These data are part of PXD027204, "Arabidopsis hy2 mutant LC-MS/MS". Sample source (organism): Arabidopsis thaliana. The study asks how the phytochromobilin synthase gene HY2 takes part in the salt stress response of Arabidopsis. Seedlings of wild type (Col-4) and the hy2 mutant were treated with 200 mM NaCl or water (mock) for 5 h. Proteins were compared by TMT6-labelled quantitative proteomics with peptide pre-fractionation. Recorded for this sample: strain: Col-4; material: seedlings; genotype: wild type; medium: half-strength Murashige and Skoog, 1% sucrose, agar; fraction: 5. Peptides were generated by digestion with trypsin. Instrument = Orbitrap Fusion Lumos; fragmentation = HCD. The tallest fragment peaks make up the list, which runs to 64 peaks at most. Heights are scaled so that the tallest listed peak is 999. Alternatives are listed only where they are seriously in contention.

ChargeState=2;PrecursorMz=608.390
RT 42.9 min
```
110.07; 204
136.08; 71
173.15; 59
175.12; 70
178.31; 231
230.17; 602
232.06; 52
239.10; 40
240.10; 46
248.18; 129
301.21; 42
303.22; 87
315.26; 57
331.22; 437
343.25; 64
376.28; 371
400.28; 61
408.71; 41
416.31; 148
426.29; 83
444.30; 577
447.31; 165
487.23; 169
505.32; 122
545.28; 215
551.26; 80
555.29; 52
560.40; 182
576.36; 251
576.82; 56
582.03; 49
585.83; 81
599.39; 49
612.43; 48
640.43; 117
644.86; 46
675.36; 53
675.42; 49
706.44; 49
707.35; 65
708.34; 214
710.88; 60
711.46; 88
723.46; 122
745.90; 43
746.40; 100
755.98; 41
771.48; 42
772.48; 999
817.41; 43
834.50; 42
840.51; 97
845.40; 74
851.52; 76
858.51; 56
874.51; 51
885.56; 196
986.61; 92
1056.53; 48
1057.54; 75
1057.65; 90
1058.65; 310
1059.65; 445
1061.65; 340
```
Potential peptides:
1. [TMT6plex]-TLPVAEK[TMT6plex] (99%)
Mods: a TMT 6/10/11-plex tag on the N-terminus and a TMT 6/10/11-plex tag on K7; Molecular formula: C50[13C]8H100N10[15N]2O15; Theoretical neutral mass: 1214.7640 Da
Labelled peaks:
* 230.17 = whole tag
* 303.22 = a1
* 331.22 = b1
* 376.28 = y1
* 416.31 = a2
* 426.29 = b2-18
* 444.30 = b2
* 505.32 = y2
* 576.36 = y3
* 599.39 = p-18^2+
* 612.43 = a4
* 640.43 = b4
* 675.42 = y4
* 711.46 = b5
* 772.48 = y5
* 840.51 = b6
* 885.56 = y6